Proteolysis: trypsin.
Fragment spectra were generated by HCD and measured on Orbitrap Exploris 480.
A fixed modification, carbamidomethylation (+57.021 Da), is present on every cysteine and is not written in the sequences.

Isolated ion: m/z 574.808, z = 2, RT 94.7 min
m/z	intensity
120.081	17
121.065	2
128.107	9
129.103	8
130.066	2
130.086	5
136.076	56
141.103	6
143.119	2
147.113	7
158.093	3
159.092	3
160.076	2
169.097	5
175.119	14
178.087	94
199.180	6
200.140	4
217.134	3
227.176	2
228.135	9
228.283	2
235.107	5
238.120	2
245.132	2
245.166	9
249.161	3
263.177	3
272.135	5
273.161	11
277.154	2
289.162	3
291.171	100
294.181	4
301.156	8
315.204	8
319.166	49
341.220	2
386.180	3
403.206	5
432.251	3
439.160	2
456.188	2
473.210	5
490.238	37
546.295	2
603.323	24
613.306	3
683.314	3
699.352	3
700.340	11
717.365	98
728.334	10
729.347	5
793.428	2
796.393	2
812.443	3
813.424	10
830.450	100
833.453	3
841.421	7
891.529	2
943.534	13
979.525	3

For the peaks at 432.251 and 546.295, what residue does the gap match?
Peak-to-peak difference 114.044; matches asparagine (N), residue mass 114.043.

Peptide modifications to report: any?
Yes, report acetylation on the N-terminus.

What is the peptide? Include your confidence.
- [Acetyl]-YLINISNNR | high, 85%

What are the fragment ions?
136.076 -> imm Y | 158.093 -> y1-NH3 | 175.119 -> y1 | 178.087 -> a1 | 199.180 -> internal LI-CO | 200.140 -> internal IN-CO | 227.176 -> internal LI | 228.135 -> internal IN | 272.135 -> y2-NH3 | 289.162 -> y2 | 291.171 -> a2 | 301.156 -> b2-H2O | 319.166 -> b2 | 341.220 -> internal LIN | 386.180 -> y3-NH3 | 403.206 -> y3 | 432.251 -> b3 | 473.210 -> y4-NH3 | 490.238 -> y4 | 546.295 -> b4 | 603.323 -> y5 | 699.352 -> y6-H2O | 700.340 -> y6-NH3 | 717.365 -> y6 | 812.443 -> y7-H2O | 813.424 -> y7-NH3 | 830.450 -> y7 | 943.534 -> y8

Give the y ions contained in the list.
y1, y2, y3, y4, y5, y6, y7 and y8.